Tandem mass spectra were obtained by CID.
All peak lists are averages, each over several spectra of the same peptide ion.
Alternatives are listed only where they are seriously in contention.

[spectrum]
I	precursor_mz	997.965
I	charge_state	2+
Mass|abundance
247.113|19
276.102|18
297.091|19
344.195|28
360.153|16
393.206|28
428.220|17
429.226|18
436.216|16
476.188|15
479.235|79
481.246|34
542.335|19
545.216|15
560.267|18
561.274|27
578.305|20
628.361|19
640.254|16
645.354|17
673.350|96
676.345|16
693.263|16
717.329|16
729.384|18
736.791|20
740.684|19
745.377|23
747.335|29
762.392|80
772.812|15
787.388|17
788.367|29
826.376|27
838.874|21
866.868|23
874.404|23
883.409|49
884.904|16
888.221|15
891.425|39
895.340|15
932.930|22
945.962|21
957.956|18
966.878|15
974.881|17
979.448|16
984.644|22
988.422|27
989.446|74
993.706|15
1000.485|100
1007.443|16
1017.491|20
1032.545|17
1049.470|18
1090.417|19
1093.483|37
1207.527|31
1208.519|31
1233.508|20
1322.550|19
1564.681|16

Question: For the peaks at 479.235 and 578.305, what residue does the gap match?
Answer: The gap equals 99.070 and corresponds to valine (V), which has a residue mass of 99.068.

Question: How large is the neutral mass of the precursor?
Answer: 1993.915 Da = 2 × (m/z − 1.00728).

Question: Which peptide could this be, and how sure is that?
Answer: {"MVLSELDNSDEPSVSSGTK": 0.99}

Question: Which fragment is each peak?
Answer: {"b6": 673.350, "y8": 762.392, "y5": 479.235, "b9": 989.446, "y9": 891.425, "y11": 1093.483, "y12": 1207.527, "y12 13C": 1208.519, "b7": 788.367, "b3": 344.195, "y6-NH3": 561.274, "y9-NH3": 874.404, "y6": 578.305, "b11": 1233.508, "y13": 1322.550, "b5": 560.267, "internal-VLSE": 429.226, "a6": 645.354, "y15": 1564.681}

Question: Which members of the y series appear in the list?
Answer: y5, y6, y8, y9, y11, y12, y13 and y15.

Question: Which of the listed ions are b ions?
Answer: b3, b5, b6, b7, b9 and b11.